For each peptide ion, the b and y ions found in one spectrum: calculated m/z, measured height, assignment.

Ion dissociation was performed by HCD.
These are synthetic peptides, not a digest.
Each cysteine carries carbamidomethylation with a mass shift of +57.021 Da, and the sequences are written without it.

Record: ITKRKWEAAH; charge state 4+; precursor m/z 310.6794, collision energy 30
m/z 156.077 | int 100 | ion y1
m/z 227.114 | int 17 | ion y2
m/z 298.151 | int 17 | ion y3
m/z 307.140 | int 2 | ion y5++
m/z 342.526 | int 8 | ion y8+++
m/z 376.209 | int 72 | ion y9+++
m/z 427.194 | int 16 | ion y4
m/z 449.238 | int 15 | ion y7++
m/z 513.286 | int 17 | ion y8++
m/z 613.273 | int 4 | ion y5

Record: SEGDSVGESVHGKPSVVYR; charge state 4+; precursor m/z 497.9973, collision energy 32
m/z 175.119 | int 2 | ion y1
m/z 217.082 | int 21 | ion b2
m/z 274.103 | int 4 | ion b3
m/z 338.182 | int 2 | ion y2
m/z 348.198 | int 2 | ion y9+++
m/z 360.706 | int 6 | ion y6++
m/z 410.231 | int 1 | ion y11+++
m/z 437.251 | int 4 | ion y3
m/z 453.264 | int 2 | ion y8++
m/z 472.253 | int 10 | ion y13+++
m/z 505.276 | int 5 | ion y14+++
m/z 521.793 | int 20 | ion y9++
m/z 534.286 | int 2 | ion y15+++
m/z 536.319 | int 2 | ion y4
m/z 571.327 | int 4 | ion y10++
m/z 614.844 | int 13 | ion y11++
m/z 623.351 | int 3 | ion y5
m/z 679.365 | int 7 | ion y12++
m/z 707.875 | int 100 | ion y13++
m/z 720.404 | int 23 | ion y6
m/z 757.410 | int 15 | ion y14++
m/z 800.926 | int 11 | ion y15++
m/z 848.499 | int 3 | ion y7
m/z 905.520 | int 11 | ion y8
m/z 1042.579 | int 5 | ion y9

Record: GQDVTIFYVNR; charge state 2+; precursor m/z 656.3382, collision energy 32
m/z 175.119 | int 23 | ion y1
m/z 186.087 | int 31 | ion b2
m/z 289.162 | int 8 | ion y2
m/z 301.114 | int 50 | ion b3
m/z 388.230 | int 8 | ion y3
m/z 400.183 | int 6 | ion b4
m/z 501.230 | int 3 | ion b5
m/z 551.294 | int 26 | ion y4
m/z 614.314 | int 3 | ion b6
m/z 698.362 | int 62 | ion y5
m/z 811.446 | int 34 | ion y6
m/z 912.494 | int 100 | ion y7
m/z 1011.562 | int 22 | ion y8
m/z 1126.589 | int 44 | ion y9

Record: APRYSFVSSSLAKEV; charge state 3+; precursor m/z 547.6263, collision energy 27
m/z 118.086 | int 11 | ion y1
m/z 247.129 | int 2 | ion y2
m/z 280.176 | int 4 | ion y5++
m/z 323.692 | int 4 | ion y6++
m/z 361.685 | int 15 | ion b6++
m/z 367.208 | int 4 | ion y7++
m/z 375.224 | int 24 | ion y3
m/z 410.724 | int 7 | ion y8++
m/z 411.219 | int 22 | ion b7++
m/z 446.261 | int 46 | ion y4
m/z 454.735 | int 17 | ion b8++
m/z 498.251 | int 2 | ion b9++
m/z 559.345 | int 30 | ion y5
m/z 575.294 | int 11 | ion b5
m/z 646.377 | int 37 | ion y6
m/z 722.362 | int 100 | ion b6
m/z 733.409 | int 30 | ion y7
m/z 762.396 | int 26 | ion b14++
m/z 785.417 | int 4 | ion y14++
m/z 820.441 | int 59 | ion y8
m/z 821.430 | int 65 | ion b7
m/z 908.462 | int 11 | ion b8
m/z 919.509 | int 4 | ion y9
m/z 995.495 | int 4 | ion b9
m/z 1082.526 | int 7 | ion b10
m/z 1266.648 | int 4 | ion b12

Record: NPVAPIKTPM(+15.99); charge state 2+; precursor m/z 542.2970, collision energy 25
m/z 166.053 | int 30 | ion y1
m/z 212.103 | int 17 | ion b2
m/z 263.106 | int 24 | ion y2
m/z 311.171 | int 41 | ion b3
m/z 351.696 | int 16 | ion y6++
m/z 364.154 | int 4 | ion y3
m/z 382.208 | int 41 | ion b4
m/z 387.215 | int 3 | ion y7++
m/z 485.276 | int 16 | ion y9++
m/z 492.249 | int 4 | ion y4
m/z 605.333 | int 4 | ion y5
m/z 702.385 | int 100 | ion y6
m/z 773.423 | int 56 | ion y7
m/z 821.488 | int 8 | ion b8
m/z 872.491 | int 5 | ion y8

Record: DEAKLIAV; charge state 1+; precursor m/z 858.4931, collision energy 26
m/z 245.077 | int 6 | ion b2
m/z 316.114 | int 11 | ion b3
m/z 444.209 | int 25 | ion b4
m/z 543.386 | int 6 | ion y5
m/z 557.293 | int 79 | ion b5
m/z 614.424 | int 9 | ion y6
m/z 670.377 | int 100 | ion b6
m/z 741.414 | int 48 | ion b7
m/z 743.466 | int 3 | ion y7

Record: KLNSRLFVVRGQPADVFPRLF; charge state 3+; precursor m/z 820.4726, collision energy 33
m/z 166.086 | int 22 | ion y1
m/z 242.186 | int 6 | ion b2
m/z 279.170 | int 6 | ion y2
m/z 430.261 | int 3 | ion b7++
m/z 479.795 | int 6 | ion b8++
m/z 531.293 | int 3 | ion y9++
m/z 532.324 | int 19 | ion y4
m/z 599.362 | int 12 | ion b5
m/z 607.380 | int 9 | ion b10++
m/z 635.891 | int 9 | ion b11++
m/z 679.393 | int 9 | ion y5
m/z 699.920 | int 6 | ion b12++
m/z 751.417 | int 3 | ion y13++
m/z 778.461 | int 66 | ion y6
m/z 800.952 | int 3 | ion y14++
m/z 841.478 | int 100 | ion b15++
m/z 874.486 | int 6 | ion y15++
m/z 891.013 | int 9 | ion b16++
m/z 893.488 | int 12 | ion y7
m/z 931.028 | int 9 | ion y16++
m/z 964.547 | int 28 | ion b17++
m/z 1061.578 | int 22 | ion y9
m/z 1246.658 | int 6 | ion y11

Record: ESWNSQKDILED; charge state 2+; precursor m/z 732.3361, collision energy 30
m/z 134.045 | int 23 | ion y1
m/z 217.082 | int 7 | ion b2
m/z 263.087 | int 39 | ion y2
m/z 376.171 | int 20 | ion y3
m/z 403.161 | int 4 | ion b3
m/z 488.212 | int 20 | ion b8++
m/z 517.204 | int 7 | ion b4
m/z 531.259 | int 9 | ion y9++
m/z 544.754 | int 4 | ion b9++
m/z 601.296 | int 4 | ion b10++
m/z 604.236 | int 5 | ion b5
m/z 732.377 | int 100 | ion y6
m/z 860.436 | int 9 | ion y7
m/z 947.468 | int 18 | ion y8
m/z 975.417 | int 55 | ion b8
m/z 1061.511 | int 18 | ion y9
m/z 1088.501 | int 66 | ion b9
m/z 1201.585 | int 25 | ion b10

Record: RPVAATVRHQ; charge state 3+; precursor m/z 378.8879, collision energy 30
m/z 147.076 | int 45 | ion y1
m/z 212.637 | int 2 | ion b4++
m/z 220.622 | int 1 | ion y3++
m/z 248.156 | int 4 | ion b5++
m/z 254.161 | int 21 | ion b2
m/z 270.156 | int 8 | ion y4++
m/z 284.135 | int 17 | ion y2
m/z 298.679 | int 2 | ion b6++
m/z 320.680 | int 19 | ion y5++
m/z 353.230 | int 58 | ion b3
m/z 356.198 | int 5 | ion y6++
m/z 391.717 | int 4 | ion y7++
m/z 424.267 | int 88 | ion b4
m/z 426.264 | int 100 | ion b8++
m/z 440.236 | int 42 | ion y3
m/z 489.778 | int 5 | ion y9++
m/z 494.794 | int 41 | ion b9++
m/z 495.304 | int 73 | ion b5
m/z 539.305 | int 48 | ion y4
m/z 596.352 | int 20 | ion b6
m/z 640.353 | int 55 | ion y5
m/z 695.420 | int 10 | ion b7
m/z 711.390 | int 23 | ion y6
m/z 782.427 | int 15 | ion y7
m/z 851.521 | int 11 | ion b8
m/z 881.495 | int 4 | ion y8
m/z 978.548 | int 2 | ion y9

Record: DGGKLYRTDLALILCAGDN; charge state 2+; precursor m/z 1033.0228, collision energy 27
m/z 133.061 | int 10 | ion y1
m/z 305.109 | int 13 | ion y3
m/z 376.146 | int 43 | ion y4
m/z 471.256 | int 10 | ion b5
m/z 536.177 | int 100 | ion y5
m/z 595.812 | int 13 | ion b11++
m/z 649.261 | int 97 | ion y6
m/z 652.354 | int 87 | ion b12++
m/z 708.896 | int 87 | ion b13++
m/z 762.345 | int 33 | ion y7
m/z 765.438 | int 47 | ion b14++
m/z 790.421 | int 7 | ion b7
m/z 845.453 | int 37 | ion b15++
m/z 875.429 | int 10 | ion y8
m/z 880.972 | int 17 | ion b16++
m/z 909.483 | int 17 | ion b17++
m/z 946.466 | int 10 | ion y9
m/z 966.996 | int 93 | ion b18++
m/z 975.509 | int 30 | ion y18++
m/z 1006.495 | int 27 | ion b9
m/z 1119.579 | int 20 | ion b10
m/z 1190.616 | int 30 | ion b11
m/z 1303.700 | int 40 | ion b12
m/z 1416.785 | int 60 | ion b13
m/z 1529.869 | int 23 | ion b14